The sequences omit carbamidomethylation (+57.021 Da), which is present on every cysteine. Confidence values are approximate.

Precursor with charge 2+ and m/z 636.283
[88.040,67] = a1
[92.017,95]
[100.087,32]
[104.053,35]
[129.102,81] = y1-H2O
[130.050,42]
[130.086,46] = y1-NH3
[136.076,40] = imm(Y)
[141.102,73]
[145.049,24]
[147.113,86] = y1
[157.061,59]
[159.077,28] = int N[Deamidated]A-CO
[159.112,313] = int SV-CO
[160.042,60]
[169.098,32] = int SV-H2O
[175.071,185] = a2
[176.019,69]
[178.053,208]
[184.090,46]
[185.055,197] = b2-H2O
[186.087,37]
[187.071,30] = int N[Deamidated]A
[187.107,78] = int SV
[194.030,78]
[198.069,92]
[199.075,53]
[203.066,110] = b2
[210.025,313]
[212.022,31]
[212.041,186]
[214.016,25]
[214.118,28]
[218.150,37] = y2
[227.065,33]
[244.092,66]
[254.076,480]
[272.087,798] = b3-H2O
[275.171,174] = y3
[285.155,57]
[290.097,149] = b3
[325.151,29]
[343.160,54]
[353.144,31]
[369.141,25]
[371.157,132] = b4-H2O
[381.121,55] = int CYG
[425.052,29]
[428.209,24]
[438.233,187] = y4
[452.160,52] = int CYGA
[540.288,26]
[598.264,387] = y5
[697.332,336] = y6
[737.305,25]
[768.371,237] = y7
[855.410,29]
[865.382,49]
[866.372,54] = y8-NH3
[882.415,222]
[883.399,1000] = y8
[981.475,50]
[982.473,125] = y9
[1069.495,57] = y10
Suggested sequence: DSSVN[Deamidated]AVCYGAK
Confidence: very high
Alternative assignments: none
Chemical formula: C52H82N14O21S
Share of listed intensity explained: 64%
Observed mass: 1270.551 Da
Residues whose order the peaks leave open: D1-S2

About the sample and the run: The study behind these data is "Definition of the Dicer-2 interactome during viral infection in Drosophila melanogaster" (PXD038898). Organism: Drosophila melanogaster. The sample: material: whole adult flies; extract: anti-GFP immunoprecipitate. The enzyme used for digestion was trypsin. Analysis was carried out on Q Exactive.